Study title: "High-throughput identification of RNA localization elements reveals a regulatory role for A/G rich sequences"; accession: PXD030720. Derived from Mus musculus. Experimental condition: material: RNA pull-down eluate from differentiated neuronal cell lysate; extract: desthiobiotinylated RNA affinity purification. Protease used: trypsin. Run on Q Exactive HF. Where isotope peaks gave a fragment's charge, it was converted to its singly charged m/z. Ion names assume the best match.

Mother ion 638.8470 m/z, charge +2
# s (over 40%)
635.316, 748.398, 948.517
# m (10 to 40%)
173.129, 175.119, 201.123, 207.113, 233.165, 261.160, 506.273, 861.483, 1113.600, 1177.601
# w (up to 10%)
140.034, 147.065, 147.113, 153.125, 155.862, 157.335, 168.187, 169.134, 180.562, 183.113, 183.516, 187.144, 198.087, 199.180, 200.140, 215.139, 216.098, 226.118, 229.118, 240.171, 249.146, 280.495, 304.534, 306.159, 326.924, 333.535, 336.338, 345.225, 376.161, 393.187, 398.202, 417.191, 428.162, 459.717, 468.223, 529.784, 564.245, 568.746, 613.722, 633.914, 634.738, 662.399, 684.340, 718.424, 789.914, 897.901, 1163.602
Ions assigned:
ion	m/z
y1 +R	175.12
y2 +W[+31.9898]	393.19
y3 +L	506.27
y4 +E	635.32
y5 +L	748.40
y6 +L	861.48
y7 +S	948.52
y9 +SQ	1163.60
b2 +LS	201.12
y2-NH3	376.16
y8-H2O^2+	529.78
b2-H2O	183.11
b4-H2O	398.20
a2	173.13
internal SQ-H2O	198.09
internal SQ	216.10
Best match: LSQSLLELW[+31.9898]R
P(correct): 90%
Competing matches: none close
Bonds covered: 9 of 9 | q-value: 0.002 | Measured neutral mass: 1275.679 Da